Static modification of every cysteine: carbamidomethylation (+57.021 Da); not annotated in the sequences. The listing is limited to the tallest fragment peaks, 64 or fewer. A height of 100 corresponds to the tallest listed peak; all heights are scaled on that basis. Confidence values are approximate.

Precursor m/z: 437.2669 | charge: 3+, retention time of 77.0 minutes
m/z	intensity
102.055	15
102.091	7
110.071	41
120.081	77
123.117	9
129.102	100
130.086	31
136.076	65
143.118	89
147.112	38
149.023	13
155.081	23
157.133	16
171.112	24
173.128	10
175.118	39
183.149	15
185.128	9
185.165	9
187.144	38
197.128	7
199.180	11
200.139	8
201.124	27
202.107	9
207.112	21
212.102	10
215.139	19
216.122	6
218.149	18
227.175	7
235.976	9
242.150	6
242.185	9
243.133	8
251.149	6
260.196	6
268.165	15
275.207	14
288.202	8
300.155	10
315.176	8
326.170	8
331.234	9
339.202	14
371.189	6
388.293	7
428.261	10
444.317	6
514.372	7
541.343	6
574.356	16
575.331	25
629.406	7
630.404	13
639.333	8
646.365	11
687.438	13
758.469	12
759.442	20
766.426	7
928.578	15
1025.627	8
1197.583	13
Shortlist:
- GLNPGLAIGEIKK [99%]
Theoretical neutral mass: 1308.7765 Da
Matched intensity: 38%
Backbone bonds with an ion: 9 of 12
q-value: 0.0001
Protein: Succinate dehydrogenase [ubiquinone] iron-sulfur subunit, mitochondrial (A0A5K4EI03)
Location: 220-232
Species: Schistosoma mansoni
Fragment matches: 102.055: immonium E; 129.102: y1-18; 130.086: y1-17; 143.118: a2; 147.112: y1; 171.112: b2; 242.150: int GLA; 268.165: int PGL; 275.207: y2; 300.155: int IGE; 339.202: int PGLA; 371.189: int AIGE; 388.293: y3; 574.356: y5; 687.438: y6; 758.469: y7; 928.578: y9; 1025.627: y10

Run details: This sample is of Schistosoma mansoni origin. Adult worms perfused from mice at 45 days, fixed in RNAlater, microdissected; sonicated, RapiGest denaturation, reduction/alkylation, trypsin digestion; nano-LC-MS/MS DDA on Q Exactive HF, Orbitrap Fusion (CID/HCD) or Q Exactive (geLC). Sample details: material: male head; time: adult, 45 days after mouse infection; sex: male. Protein cleavage by trypsin.